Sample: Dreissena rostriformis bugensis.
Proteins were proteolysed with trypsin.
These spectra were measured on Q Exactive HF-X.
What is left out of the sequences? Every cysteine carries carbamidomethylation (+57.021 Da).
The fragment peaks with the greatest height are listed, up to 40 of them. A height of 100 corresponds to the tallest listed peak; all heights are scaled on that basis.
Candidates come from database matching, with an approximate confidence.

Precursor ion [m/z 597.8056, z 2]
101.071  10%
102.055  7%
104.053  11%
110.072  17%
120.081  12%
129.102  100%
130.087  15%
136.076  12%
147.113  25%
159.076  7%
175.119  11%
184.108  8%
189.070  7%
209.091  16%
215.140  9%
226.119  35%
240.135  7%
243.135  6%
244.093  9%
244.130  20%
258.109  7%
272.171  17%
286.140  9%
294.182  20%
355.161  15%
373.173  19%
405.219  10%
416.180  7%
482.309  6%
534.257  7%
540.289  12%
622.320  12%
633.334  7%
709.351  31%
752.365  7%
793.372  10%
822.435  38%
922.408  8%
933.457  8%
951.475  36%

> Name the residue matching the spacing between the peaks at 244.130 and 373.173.
The gap comes to 129.043. The residue that fits is glutamate (E), residue mass 129.043.

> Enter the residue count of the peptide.
A total of 10 residues.

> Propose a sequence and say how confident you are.
DKELSAQEFK
How sure: 0.99

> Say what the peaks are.
imm Q 101.071
imm E 102.055
imm F 120.081
y1-H2O 129.102
y1-NH3 130.087
y1 147.113
int SA 159.076
int EL-CO 215.140
b2-H2O 226.119
int EL 243.135
b2 244.130
int QE 258.109
y2 294.182
b3-H2O 355.161
b3 373.173
y3-H2O 405.219
int SAQE 416.180
y4-NH3 534.257
y9++ 540.289
y5 622.320
y6 709.351
y7 822.435
y8-H2O 933.457
y8 951.475